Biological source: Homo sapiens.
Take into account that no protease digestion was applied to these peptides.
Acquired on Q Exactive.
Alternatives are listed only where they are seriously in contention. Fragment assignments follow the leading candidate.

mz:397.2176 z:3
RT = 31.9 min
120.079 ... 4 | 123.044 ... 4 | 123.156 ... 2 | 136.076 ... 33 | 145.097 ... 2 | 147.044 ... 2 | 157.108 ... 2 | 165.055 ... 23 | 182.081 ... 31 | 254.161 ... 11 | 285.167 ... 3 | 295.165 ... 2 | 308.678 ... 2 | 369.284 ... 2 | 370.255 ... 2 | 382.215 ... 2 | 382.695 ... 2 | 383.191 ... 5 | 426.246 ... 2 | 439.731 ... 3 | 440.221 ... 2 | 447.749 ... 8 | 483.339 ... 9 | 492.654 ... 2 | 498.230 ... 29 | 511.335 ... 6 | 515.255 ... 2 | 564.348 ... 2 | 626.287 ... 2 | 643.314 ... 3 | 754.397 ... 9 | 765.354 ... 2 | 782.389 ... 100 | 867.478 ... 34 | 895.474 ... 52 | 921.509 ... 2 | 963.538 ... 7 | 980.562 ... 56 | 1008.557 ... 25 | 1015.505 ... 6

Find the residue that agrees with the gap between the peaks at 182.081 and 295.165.
They sit 113.084 apart, and that matches leucine or isoleucine (L/I) (residue mass 113.084).

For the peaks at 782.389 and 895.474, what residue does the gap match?
The gap comes to 113.085. The residue that fits is leucine or isoleucine (L/I), residue mass 113.084.

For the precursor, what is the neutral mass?
1188.631 Da, found by subtracting 1.00728 from the m/z and multiplying the difference by 3.

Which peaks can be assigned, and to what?
y1 +Y: 182.081
y2 +I: 295.165
y4 +RL: 564.348
b2 +RP: 254.161
b4 +ED: 498.230
b5 +Q: 626.287
b6 +R: 782.389
b7 +L: 895.474
b8 +I: 1008.557
b6-H2O²⁺: 382.695
b7-NH3²⁺: 439.731
a6: 754.397
a7: 867.478
a8: 980.562
internal QR: 285.167
internal QRLI: 511.335
immonium Y: 136.076

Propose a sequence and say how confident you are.
RPEDQRLIY
Confidence: 99%